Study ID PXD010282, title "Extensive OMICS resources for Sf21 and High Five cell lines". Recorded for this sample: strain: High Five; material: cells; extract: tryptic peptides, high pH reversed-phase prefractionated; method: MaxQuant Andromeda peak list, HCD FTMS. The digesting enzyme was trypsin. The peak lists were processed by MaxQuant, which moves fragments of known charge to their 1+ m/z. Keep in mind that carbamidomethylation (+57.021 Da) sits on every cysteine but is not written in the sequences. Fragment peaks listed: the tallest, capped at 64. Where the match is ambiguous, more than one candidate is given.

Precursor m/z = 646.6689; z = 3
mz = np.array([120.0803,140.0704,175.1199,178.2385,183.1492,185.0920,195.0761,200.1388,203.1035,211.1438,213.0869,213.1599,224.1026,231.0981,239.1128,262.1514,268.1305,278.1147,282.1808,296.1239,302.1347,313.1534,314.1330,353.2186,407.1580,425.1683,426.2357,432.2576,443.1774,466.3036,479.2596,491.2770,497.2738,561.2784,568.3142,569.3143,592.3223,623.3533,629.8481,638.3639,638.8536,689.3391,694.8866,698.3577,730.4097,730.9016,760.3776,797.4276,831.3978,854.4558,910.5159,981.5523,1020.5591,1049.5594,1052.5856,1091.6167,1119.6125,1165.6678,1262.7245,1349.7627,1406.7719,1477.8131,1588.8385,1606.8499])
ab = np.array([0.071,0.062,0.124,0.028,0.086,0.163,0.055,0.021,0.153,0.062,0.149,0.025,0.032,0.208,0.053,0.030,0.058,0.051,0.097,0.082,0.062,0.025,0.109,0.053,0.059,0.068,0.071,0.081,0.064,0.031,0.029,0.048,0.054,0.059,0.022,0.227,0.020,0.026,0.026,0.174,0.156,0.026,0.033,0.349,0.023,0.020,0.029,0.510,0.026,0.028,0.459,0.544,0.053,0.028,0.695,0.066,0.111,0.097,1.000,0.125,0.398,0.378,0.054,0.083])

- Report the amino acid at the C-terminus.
  Arginine, symbol R.

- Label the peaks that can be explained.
  y1 +R 175.1199
y2 +S 262.1514
y4 +GI 432.2576
y5 +H 569.3143
y6 +E 698.3577
y7 +V 797.4276
y8 +L 910.5159
y9 +A 981.5523
y9++ 491.2770
y10 +A 1052.5856
y11 +L 1165.6678
y12 +P 1262.7245
y13 +S 1349.7627
y14 +G 1406.7719
y15 +A 1477.8131
y16 +E 1606.8499
y17++ +T 854.4558
b2 +ET 231.0981
y12-NH3++ 623.3533
y14-H2O++ 694.8866
y15-H2O++ 730.4097
y15-NH3++ 730.9016
y16-H2O 1588.8385
b2-H2O 213.0869
b3-H2O 314.1330
b4-H2O 443.1774
a2 203.1035
internal-PL-CO 183.1492
internal-SP 185.0920
internal-PL 211.1438
internal-LV 213.1599
internal-PLA 282.1808
internal-TEA 302.1347
internal-AGSP 313.1534
internal-PLAA 353.2186
internal-PLAAL 466.3036
internal-LVEH 479.2596

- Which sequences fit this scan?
  ETTEAGSPLAALVEHGISR
Confidence: very high, 99%

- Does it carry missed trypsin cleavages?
  The peptide contains none.

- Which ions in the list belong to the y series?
  y1, y2, y4, y5, y6, y7, y8, y9, y10, y11, y12, y13, y14, y15, y16 and y17.

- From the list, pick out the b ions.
  b2.